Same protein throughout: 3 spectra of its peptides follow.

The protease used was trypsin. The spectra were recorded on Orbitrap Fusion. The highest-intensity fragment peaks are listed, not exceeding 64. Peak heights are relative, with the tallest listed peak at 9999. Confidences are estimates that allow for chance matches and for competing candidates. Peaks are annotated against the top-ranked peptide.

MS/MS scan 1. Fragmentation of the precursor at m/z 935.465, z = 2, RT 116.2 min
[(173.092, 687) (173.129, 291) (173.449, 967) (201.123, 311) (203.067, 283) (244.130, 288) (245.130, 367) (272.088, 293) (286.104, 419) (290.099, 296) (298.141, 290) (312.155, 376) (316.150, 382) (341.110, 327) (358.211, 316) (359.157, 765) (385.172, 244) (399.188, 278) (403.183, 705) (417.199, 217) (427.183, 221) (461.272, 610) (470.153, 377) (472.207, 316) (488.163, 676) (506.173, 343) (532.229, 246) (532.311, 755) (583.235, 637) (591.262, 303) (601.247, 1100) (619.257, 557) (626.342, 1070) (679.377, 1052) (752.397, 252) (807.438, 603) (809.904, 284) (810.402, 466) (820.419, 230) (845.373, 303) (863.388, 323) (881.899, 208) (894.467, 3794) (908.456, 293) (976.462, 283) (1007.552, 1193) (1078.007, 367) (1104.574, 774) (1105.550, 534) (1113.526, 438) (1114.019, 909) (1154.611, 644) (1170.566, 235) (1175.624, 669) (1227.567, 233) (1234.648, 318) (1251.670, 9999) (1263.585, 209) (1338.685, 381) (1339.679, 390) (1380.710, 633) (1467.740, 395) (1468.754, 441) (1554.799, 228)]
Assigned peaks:
mz,ion
173.129,a2
201.123,b2
203.067,int. SD
245.130,int. PF
272.088,int. SDS-H2O
290.099,int. SDS
298.141,b3-H2O
316.150,b3
358.211,int. PFI
385.172,b4-H2O
403.183,b4
461.272,y5
472.207,b5-H2O
532.311,y6
591.262,a6
601.247,b6-H2O
619.257,b6
626.342,y12^2
679.377,y7
807.438,y8
845.373,b8-H2O
863.388,b8
894.467,y9
976.462,b9
1007.552,y10
1154.611,y11
1234.648,y12-NH3
1251.670,y12
1380.710,y13
1467.740,y14
1468.754,y14 isotope
1554.799,y15
Possible sequences:
1. LSDSSEPFISQFAGSGLK (99%)

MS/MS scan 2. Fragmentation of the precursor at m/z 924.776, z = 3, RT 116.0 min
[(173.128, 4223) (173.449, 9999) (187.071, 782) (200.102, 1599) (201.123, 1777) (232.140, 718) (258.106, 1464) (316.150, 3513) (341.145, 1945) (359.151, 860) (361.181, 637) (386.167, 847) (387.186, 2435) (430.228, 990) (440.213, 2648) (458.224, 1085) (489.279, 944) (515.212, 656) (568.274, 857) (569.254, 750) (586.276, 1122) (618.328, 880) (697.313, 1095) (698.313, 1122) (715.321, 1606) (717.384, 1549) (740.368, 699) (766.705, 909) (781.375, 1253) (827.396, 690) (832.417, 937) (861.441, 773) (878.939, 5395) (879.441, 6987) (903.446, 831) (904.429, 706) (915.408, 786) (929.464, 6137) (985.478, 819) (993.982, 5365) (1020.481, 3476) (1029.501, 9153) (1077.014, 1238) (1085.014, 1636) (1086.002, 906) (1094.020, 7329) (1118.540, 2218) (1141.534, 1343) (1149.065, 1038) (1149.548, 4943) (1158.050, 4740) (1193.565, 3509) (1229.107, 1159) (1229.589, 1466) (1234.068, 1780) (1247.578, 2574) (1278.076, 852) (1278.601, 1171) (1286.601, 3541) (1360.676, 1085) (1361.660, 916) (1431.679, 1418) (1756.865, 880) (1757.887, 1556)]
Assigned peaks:
mz,ion
173.128,a2
187.071,int. DA
200.102,int. AQ
201.123,b2
232.140,y2
258.106,int. QE
316.150,b3
361.181,y3
386.167,int. DAAQ
387.186,b4
430.228,a5
440.213,b5-H2O
458.224,b5
489.279,y4
568.274,b6-H2O
569.254,b6-NH3
586.276,b6
618.328,y5
697.313,b7-H2O
715.321,b7
717.384,y6
832.417,y7
878.939,y17^2
879.441,y17^2 isotope
903.446,y8
915.408,b9
929.464,y18^2
985.478,y19-NH3^2
993.982,y19^2
1020.481,y20-H2O^2
1029.501,y20^2
1085.014,y21-H2O^2
1094.020,y21^2
1118.540,y11
1149.065,y22-H2O^2
1149.548,y22-NH3^2
1158.050,y22^2
1193.565,y23^2
1229.107,y24^2
1229.589,y12-H2O
1247.578,y12
1278.076,y25-NH3^2
1286.601,y25^2
1360.676,y13
1431.679,y14
1756.865,y17
Possible sequences:
1. TVDAAQEAETPVEALESGAADVEKEGR (99%)

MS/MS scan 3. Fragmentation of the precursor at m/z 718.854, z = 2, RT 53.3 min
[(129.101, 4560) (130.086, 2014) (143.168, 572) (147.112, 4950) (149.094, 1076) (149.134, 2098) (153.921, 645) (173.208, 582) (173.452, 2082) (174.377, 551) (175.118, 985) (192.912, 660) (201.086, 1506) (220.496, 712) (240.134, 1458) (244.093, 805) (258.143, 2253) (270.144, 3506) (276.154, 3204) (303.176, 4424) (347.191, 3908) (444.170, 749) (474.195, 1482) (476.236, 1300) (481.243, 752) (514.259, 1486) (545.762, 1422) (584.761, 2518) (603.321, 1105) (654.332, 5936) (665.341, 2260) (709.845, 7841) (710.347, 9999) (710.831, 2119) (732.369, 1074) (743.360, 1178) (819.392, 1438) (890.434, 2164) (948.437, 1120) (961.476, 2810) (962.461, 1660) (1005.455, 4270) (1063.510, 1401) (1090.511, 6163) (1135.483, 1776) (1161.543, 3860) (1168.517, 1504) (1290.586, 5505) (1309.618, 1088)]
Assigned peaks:
mz,ion
129.101,y1-H2O
130.086,y1-NH3
147.112,y1
201.086,int. AE
244.093,int. DQ
258.143,y2-H2O
276.154,y2
347.191,y3
476.236,y4
481.243,b8^2
514.259,b4
545.762,b9^2
654.332,y11^2
709.845,p-H2O^2
710.347,p-NH3^2
743.360,b6
890.434,b7
961.476,b8
1090.511,b9
1161.543,b10
1290.586,b11
Possible sequences:
1. ELRDQTFAEAEK (99%)

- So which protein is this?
  Zinc-ribbon domain-containing protein (CLOSTASPAR_03546, C0D2Q7, [Clostridium] asparagiforme).

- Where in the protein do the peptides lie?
  TVDAAQEAETPVEALESGAADVEKEGR (90-116), LSDSSEPFISQFAGSGLK (306-323), ELRDQTFAEAEK (524-535).

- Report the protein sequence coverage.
  57 of 749 residues covered (8%).